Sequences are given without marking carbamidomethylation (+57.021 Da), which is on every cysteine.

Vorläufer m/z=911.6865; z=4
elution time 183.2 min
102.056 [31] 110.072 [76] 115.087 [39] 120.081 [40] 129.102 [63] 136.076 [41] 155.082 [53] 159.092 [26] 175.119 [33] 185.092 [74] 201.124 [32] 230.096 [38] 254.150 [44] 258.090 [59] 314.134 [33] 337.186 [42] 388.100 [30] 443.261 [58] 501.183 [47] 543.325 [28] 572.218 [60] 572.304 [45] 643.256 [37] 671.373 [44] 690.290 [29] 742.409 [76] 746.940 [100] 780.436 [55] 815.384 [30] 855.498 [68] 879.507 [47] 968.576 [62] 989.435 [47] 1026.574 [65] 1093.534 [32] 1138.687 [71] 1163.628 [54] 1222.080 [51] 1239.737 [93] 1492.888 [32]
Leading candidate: WLM[+15.9949]GEGLEGLVPCTTTCDTETLHFVSINKYR
Estimated confidence: 0.90
Not ruled out: n/a
Molecular formula: C159H247N41O51S3; Theoretical neutral mass: 3642.7157 Da; Precursor mass error: +0.3 ppm; Protein match: Paired amphipathic helix protein Sin3a (SIN3A, Q96ST3); Location: 1233-1263; Protein's organism: Homo sapiens; Observed mass: 3642.717 Da; Order not shown by the fragments: W1-G6, L7-G9, L10-V11, P12-C13, T14-L22, S26-Y30
Ions assigned: 102.056 imm. E; 110.072 imm. H; 120.081 imm. F; 136.076 imm. Y; 159.092 imm. W; 175.119 y1; 443.261 internal SINK; 690.290 b6; 780.436 y6; 879.507 y7; 989.435 b9; 1026.574 y8; 1093.534 y18^2+; 1163.628 y9; 1222.080 y20^2+

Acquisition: The analysed material came from Homo sapiens. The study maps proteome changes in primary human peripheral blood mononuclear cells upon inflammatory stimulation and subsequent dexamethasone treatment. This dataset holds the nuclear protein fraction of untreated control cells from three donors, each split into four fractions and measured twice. The sample: material: peripheral blood mononuclear cells; treatment: untreated control; extract: nuclear proteins; method: Q Exactive LC-MS/MS. Digestion protease: trypsin. How were the ions fragmented? By HCD.